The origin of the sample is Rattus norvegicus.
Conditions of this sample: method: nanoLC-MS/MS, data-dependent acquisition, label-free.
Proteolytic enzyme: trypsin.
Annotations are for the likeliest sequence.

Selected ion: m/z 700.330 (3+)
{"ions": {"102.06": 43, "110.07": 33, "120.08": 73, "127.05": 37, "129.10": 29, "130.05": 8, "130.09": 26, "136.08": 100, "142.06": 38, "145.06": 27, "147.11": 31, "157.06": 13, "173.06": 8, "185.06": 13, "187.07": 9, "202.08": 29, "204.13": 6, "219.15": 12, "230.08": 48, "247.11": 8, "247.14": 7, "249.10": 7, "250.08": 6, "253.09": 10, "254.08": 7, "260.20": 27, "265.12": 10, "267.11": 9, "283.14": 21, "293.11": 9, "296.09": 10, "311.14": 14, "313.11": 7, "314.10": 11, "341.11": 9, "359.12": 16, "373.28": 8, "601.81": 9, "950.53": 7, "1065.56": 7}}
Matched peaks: Imm-E = 102.06; Imm-H = 110.07; Imm-F = 120.08; y1-18 = 129.10; y1-17 = 130.09; Imm-Y = 136.08; a1 = 145.06; y1 = 147.11; b1 = 173.06; int GE = 187.07; a2 = 202.08; int FV-28 = 219.15; b2 = 230.08; int FV = 247.14; int EH-18 = 249.10; int HD = 253.09; y2 = 260.20; int EY-28 = 265.12; int EH = 267.11; int YF-28 = 283.14; int EY = 293.11; int YF = 311.14; b3-18 = 341.11; b3 = 359.12; y3 = 373.28; y11(2+) = 601.81; y9 = 950.53; y10 = 1065.56
Likeliest peptide: (cam)-DGEYFVEHDGGNTFTILK
Reliability: 0.80
Competing matches: D(cam)GEYFVEHDGGNTFTILK (0.05)
Protein match: RCG31930 (Mup4, A0A8I6A4R9)
Position in protein: 96-113
Species: Rattus norvegicus
Neutral mass: 2097.968 Da